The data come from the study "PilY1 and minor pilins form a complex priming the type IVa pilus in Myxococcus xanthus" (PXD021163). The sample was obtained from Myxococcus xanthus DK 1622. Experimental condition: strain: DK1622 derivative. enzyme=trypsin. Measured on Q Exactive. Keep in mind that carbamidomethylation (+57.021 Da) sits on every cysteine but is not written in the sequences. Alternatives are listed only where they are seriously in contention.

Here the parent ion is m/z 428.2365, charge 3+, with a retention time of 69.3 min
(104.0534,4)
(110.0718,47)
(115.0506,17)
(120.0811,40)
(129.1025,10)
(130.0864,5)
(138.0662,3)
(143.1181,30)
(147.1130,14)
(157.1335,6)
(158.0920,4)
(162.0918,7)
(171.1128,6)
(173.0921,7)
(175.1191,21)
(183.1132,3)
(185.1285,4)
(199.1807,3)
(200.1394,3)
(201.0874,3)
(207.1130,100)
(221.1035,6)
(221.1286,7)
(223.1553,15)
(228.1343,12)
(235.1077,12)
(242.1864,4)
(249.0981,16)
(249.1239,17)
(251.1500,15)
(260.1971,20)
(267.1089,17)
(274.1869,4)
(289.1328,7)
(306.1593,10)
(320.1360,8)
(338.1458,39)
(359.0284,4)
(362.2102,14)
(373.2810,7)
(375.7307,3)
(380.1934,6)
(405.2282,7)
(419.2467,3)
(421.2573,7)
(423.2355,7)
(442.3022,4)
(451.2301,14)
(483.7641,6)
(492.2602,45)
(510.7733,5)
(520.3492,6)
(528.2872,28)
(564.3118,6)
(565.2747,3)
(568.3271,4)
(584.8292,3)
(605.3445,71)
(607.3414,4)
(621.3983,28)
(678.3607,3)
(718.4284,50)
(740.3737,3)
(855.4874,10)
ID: GGLAEHILSVMR (low) / GGLAEHLLSVMR (low)
These differ only by I and L, which have the same mass.
Neutral mass: 1281.688 Da
Labelled peaks (best match):
mz,ion
605.34,y5
718.43,y6
110.07,immonium H
492.26,y4
338.15,int AEH
528.29,y9^2
175.12,y1
115.05,b2
451.23,int LAEH
228.13,b3
855.49,y7
306.16,y2
320.14,int AEH-H2O
405.23,y3
289.13,y2-NH3
483.76,y8-H2O^2
380.19,int EHI
158.09,y1-NH3
104.05,immonium M
584.83,y10^2
419.25,y7-H2O^2
565.27,b6
200.14,a3
678.36,b7
Probable co-eluting peptide: KLTVVGDFFVR (3+), giving b2 242.19, y2 274.19, y3 421.26, b4 442.30, y4 568.33, y6 740.37